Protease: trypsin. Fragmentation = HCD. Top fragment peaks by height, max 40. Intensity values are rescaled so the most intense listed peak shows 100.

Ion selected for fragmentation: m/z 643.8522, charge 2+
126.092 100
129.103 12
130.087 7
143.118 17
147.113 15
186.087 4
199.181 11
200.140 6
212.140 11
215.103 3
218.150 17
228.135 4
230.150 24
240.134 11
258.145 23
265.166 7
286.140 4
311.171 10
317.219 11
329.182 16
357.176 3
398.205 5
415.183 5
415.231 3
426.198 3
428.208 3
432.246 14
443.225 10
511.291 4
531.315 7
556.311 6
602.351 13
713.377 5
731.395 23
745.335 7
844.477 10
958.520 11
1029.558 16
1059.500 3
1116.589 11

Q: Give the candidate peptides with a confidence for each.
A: [Acetyl]-KSANIEAVDVAK, almost certain, 98%

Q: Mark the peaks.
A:
y1-18 129.10
y1-17 130.09
a1 143.12
y1 147.11
int AN 186.09
y2-18 200.14
int VD 215.10
y2 218.15
int NI 228.14
a2 230.15
b2-18 240.13
b2 258.15
int AVD 286.14
b3-18 311.17
y3 317.22
b3 329.18
int NIE 357.18
int EAVD 415.18
a4 415.23
b4-17 426.20
y4 432.25
b4 443.23
y5 531.32
b5 556.31
y6 602.35
y7-18 713.38
y7 731.40
y8 844.48
y9 958.52
y10 1029.56
y11 1116.59

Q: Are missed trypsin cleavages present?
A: The chain stayed uncut after K1, which makes 1.

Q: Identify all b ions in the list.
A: b2, b3, b4 and b5.

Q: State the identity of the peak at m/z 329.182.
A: m/z 329.182 = b3; the first 3 residues (KSA), charge 1+.

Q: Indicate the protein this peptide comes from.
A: Glycine dehydrogenase (decarboxylating), mitochondrial (GLDC, P23378), residues 872 to 883.